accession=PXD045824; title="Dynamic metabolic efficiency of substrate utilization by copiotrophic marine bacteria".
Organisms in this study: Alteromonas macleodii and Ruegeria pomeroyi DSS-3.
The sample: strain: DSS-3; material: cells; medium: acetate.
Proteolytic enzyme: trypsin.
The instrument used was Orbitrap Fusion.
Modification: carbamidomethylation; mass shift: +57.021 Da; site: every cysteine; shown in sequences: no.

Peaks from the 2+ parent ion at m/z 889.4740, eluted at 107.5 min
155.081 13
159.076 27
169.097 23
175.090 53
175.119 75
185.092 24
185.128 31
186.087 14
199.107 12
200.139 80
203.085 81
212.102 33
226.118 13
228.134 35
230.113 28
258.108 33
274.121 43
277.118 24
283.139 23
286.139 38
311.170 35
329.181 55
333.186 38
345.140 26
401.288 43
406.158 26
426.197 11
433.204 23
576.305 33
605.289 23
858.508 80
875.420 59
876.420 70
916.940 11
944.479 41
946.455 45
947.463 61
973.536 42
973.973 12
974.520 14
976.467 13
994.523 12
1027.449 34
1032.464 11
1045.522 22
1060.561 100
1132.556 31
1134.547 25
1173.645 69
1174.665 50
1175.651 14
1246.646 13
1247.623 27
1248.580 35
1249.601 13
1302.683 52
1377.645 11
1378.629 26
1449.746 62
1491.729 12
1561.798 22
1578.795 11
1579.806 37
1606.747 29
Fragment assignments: y1 = 175.119, y3 = 401.288, y8 = 858.508, y9 = 973.536, y10 = 1060.561, y11 = 1173.645, y12 = 1302.683, y13 = 1449.746, y14 = 1578.795, b2 = 200.139, b3 = 329.181, b5 = 605.289, b13 = 1377.645, y14-NH3 = 1561.798, b3-H2O = 311.170, internal EFE = 406.158
What it could be:
1. AKEFELSDGALTDIIR: highly likely, 90%
Modifications: none | Monoisotopic mass: 1776.9258 Da | Share of listed intensity explained: 36% | Bonds covered: 9 of 15 | Species: Ruegeria pomeroyi | Order not shown by the fragments: A1-K2, G9-D13